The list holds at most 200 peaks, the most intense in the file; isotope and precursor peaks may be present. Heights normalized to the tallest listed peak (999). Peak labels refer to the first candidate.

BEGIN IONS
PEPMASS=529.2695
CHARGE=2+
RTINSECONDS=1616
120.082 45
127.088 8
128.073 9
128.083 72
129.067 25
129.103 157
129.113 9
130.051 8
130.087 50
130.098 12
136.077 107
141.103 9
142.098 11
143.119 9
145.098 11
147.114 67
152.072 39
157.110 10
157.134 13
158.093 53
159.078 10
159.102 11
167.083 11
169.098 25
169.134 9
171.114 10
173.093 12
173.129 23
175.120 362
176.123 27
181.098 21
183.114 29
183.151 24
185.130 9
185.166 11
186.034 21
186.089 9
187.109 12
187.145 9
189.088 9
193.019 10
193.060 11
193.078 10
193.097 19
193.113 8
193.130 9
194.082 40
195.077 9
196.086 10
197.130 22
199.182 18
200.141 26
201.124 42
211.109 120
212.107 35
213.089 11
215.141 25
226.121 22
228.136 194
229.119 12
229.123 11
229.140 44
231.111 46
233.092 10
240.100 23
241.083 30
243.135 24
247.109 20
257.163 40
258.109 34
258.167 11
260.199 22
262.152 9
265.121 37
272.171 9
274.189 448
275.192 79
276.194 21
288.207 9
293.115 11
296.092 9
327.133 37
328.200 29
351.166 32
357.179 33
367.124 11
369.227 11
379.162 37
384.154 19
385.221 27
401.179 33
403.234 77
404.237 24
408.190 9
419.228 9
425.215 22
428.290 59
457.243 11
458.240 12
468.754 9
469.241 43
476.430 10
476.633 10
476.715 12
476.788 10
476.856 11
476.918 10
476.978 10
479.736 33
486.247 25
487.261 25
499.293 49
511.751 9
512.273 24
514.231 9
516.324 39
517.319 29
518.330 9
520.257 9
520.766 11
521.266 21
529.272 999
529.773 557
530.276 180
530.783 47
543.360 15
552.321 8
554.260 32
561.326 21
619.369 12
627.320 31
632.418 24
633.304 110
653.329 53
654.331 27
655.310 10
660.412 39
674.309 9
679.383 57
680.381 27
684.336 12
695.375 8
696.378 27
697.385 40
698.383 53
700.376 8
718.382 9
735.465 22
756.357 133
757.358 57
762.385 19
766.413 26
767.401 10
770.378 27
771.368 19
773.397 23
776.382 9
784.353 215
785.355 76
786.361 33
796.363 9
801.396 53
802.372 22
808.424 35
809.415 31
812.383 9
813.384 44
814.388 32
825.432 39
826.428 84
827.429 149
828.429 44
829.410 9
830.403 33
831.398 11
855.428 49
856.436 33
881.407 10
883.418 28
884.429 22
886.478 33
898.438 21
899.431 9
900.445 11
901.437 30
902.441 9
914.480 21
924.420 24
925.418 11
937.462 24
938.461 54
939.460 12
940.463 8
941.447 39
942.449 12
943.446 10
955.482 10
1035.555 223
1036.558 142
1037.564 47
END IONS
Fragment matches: 175.120 -> y1 +R, 274.189 -> y2 +V, 403.234 -> y3 +E, 679.383 -> y5 +YL, 830.403 -> y6 +E[Cation:Na], 479.736 -> y7²⁺ +Q, 228.136 -> b2 +VQ, 379.162 -> b3 +E[Cation:Na], 655.310 -> b5 +YL, 784.353 -> b6 +E, 883.418 -> b7 +V, 157.110 -> y1-H2O, 158.093 -> y1-NH3, 257.163 -> y2-NH3, 385.221 -> y3-H2O, 499.293 -> y4-NH3, 813.384 -> y6-NH3, 941.447 -> y7-NH3, 211.109 -> b2-NH3, 200.141 -> a2, 351.166 -> a3, 627.320 -> a5, 756.357 -> a6, 855.428 -> a7, 529.272 -> parent²⁺, 129.113 -> Imm-R, 136.077 -> Imm-Y, 176.123 -> y1 isotope, 229.140 -> b2 isotope, 258.167 -> y2-NH3 isotope, 275.192 -> y2 isotope, 276.194 -> y2 2nd isotope, 404.237 -> y3 isotope, 529.773 -> parent²⁺ isotope, 530.276 -> parent²⁺ 2nd isotope, 680.381 -> y5 isotope, 757.358 -> a6 isotope, 785.355 -> b6 isotope, 786.361 -> b6 2nd isotope, 814.388 -> y6-NH3 isotope, 856.436 -> a7 isotope, 884.429 -> b7 isotope, 942.449 -> y7-NH3 isotope, 943.446 -> y7-NH3 2nd isotope
Best hit: VQEYLEVR and a sodium ion in place of a proton (+21.982 Da), position not fixed by the fragments
Chance of being right: 90%
Organism: Homo sapiens | Measured neutral mass: 1056.524 Da

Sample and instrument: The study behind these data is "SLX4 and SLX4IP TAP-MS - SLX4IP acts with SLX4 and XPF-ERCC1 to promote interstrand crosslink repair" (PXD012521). In terms of species, the sample is from Homo sapiens. Sample conditions: strain: HEK293T; material: cells; genotype: stable expression of C-terminal SFB-tagged SLX4IP; treatment: untreated; extract: tandem affinity purification (streptavidin and S-protein beads). The sample was digested using trypsin. Acquisition: HCD on Q Exactive.